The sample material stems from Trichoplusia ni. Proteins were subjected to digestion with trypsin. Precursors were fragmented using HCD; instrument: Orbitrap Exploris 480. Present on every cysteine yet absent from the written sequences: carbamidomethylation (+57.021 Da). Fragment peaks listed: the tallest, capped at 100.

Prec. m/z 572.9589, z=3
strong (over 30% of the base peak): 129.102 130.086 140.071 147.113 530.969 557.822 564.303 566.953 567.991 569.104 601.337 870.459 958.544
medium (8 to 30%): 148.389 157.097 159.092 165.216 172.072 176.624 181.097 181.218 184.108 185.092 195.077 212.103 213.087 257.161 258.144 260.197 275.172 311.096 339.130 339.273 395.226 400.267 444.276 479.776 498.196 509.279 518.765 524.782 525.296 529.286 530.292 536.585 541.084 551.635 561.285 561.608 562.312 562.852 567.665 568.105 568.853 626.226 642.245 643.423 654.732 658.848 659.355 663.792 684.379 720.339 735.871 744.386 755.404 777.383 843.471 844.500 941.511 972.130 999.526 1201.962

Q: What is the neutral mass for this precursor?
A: In daltons, 1715.855, from (m/z − 1.00728) × 3.

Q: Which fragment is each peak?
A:
147.113,y1
260.197,y2
643.423,y5
844.500,y7
958.544,y8
479.776,y8^2
557.822,y10^2
601.337,y11^2
658.848,y12^2
744.386,y14^2
129.102,y1-H2O
130.086,y1-NH3
941.511,y8-NH3
735.871,y14-NH3^2
212.103,b2-H2O
213.087,b2-NH3
498.196,b5-H2O
642.245,b7-H2O
663.792,b13-H2O^2
720.339,b14-H2O^2
566.953,parent-H2O^3

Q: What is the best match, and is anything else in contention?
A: QTGNDSGVNSNNRILK - 99%

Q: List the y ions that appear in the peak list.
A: y1, y2, y5, y7, y8, y10, y11, y12 and y14.

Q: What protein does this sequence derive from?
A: Uncharacterized protein LOC113504928 (LOC113504928, A0A7E5WRI4), residues 563 to 578 (other genes whose proteins hold it: 1).